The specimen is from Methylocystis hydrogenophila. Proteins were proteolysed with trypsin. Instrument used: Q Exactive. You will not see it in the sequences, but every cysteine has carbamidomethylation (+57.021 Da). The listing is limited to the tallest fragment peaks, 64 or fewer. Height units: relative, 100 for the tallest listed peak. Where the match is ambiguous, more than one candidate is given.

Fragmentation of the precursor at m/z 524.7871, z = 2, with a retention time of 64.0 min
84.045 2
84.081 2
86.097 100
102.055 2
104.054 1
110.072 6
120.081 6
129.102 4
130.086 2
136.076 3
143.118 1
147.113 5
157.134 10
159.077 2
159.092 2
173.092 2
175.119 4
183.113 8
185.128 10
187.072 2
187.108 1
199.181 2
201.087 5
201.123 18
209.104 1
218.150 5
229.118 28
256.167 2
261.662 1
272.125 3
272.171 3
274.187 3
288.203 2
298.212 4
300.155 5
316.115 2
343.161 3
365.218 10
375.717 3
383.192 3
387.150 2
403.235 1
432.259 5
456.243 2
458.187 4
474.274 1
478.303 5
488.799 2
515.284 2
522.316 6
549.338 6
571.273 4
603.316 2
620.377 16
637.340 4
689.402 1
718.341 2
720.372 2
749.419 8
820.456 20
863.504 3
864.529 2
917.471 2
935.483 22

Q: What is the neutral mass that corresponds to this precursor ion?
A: A neutral mass of 1047.560 Da follows from (m/z − 1.00728) × 2.

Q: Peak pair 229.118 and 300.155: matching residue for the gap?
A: For a gap of 71.037, the match is alanine (A), with residue mass 71.037.

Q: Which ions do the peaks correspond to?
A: 84.045 immonium E-H2O; 84.081 immonium K-NH3; 86.097 immonium L/I; 102.055 immonium E; 120.081 immonium F; 129.102 y1-H2O; 130.086 y1-NH3; 147.113 y1; 157.134 AL-CO internal; 159.077 DA-CO internal; 173.092 AE-CO internal; 185.128 AL internal; 187.072 DA internal; 201.087 AE internal; 201.123 a2; 218.150 y2; 229.118 b2; 256.167 AAL internal; 272.125 AEA internal; 300.155 b3; 316.115 DAE internal; 343.161 AEAA internal; 365.218 y3; 387.150 DAEA internal; 403.235 AALF internal; 478.303 y4; 549.338 y5; 571.273 b6; 620.377 y6; 749.419 y7; 820.456 y8; 917.471 y9-H2O; 935.483 y9

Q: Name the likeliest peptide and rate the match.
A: IDAEAALFAK (prob. 99%)

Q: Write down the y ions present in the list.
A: y1, y2, y3, y4, y5, y6, y7, y8 and y9.